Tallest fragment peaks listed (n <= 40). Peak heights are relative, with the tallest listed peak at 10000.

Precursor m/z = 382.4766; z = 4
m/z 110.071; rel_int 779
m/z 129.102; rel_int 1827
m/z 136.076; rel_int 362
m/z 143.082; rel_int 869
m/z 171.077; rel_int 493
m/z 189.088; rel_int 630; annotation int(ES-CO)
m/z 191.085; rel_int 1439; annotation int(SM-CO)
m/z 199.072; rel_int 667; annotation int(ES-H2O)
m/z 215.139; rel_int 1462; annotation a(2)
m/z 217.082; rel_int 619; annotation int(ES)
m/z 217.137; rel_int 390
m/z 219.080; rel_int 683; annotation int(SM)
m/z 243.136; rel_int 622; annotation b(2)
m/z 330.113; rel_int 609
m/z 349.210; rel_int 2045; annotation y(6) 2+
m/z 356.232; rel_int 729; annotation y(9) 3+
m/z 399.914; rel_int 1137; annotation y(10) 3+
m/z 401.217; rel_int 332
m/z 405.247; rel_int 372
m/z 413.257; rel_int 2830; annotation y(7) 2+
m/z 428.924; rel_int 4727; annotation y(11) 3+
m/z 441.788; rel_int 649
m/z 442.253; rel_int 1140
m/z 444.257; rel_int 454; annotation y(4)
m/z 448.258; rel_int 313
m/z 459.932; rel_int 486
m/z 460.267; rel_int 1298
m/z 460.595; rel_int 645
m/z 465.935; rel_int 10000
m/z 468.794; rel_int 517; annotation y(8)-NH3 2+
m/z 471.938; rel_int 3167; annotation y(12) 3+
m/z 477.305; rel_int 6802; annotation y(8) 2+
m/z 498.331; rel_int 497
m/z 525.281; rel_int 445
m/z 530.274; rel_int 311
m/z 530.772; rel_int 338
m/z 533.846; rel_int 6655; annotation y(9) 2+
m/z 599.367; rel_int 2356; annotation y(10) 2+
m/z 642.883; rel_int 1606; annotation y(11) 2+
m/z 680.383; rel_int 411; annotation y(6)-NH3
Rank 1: LESMIKKPRPTRA
Match confidence: very strong, 99%
Precursor error: +0.7 ppm; Explained intensity: 64%; Backbone bonds with an ion: 8 of 12; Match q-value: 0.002; From protein: Pyruvate kinase PKM (PKM, P14618); Position in protein: 331-343; Protein's organism: Homo sapiens; Observed mass: 1525.877 Da; Order not fixed by the main ion series: P8-R9, P10-A13

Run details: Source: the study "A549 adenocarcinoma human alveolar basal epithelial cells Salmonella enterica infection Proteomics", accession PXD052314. Organisms in this study: Escherichia coli and Homo sapiens. Experimental condition: strain: A549; material: cells. Which protease was used? None; the peptides were measured undigested. Run on Orbitrap Exploris 480, fragmented with HCD.